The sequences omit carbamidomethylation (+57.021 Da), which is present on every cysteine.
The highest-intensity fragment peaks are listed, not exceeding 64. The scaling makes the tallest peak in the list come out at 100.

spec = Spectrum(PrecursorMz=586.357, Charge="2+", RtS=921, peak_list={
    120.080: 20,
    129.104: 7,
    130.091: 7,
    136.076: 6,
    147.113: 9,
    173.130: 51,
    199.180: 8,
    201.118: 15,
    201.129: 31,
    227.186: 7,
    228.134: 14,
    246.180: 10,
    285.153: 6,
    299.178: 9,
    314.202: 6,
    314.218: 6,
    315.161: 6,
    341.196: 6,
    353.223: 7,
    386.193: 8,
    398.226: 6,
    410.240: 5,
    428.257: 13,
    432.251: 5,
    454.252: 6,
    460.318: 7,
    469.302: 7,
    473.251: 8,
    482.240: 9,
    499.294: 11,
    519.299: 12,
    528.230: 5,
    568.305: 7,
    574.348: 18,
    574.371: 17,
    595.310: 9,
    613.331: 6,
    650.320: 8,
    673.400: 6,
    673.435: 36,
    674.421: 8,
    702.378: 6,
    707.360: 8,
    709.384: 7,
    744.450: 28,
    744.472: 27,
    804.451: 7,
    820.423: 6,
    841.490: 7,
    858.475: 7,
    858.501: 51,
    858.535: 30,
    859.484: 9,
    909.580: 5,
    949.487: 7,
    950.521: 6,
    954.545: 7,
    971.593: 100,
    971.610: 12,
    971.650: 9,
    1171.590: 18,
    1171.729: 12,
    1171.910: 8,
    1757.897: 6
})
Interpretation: SILNAVNTLVK, 99%
Modifications: none | Theoretical neutral mass: 1170.6972 Da | Explained intensity: 46% | Order not shown by the fragments: S1-I2, T8-L9
Peak labels: y1 147.113 | y2 246.180 | y4 460.318 | y5 574.348 | y6 673.435 | y7 744.472 | y8 858.501 | y9 971.593 | b3 314.202 | b4 428.257 | b5 499.294 | y1-H2O 129.104 | y8-NH3 841.490 | y9-NH3 954.545 | b4-H2O 410.240 | a2 173.130 | int LN 228.134

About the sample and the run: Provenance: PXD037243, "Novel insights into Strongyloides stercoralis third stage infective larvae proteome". Organism(s): Strongyloides stercoralis. Conditions of this sample: material: infective third-stage larvae (iL3); time: 3 days agar plate culture; extract: RapiGest SF in TEAB lysate, tryptic digest. Peptides were produced with trypsin as the protease. Acquisition was done on TripleTOF 5600.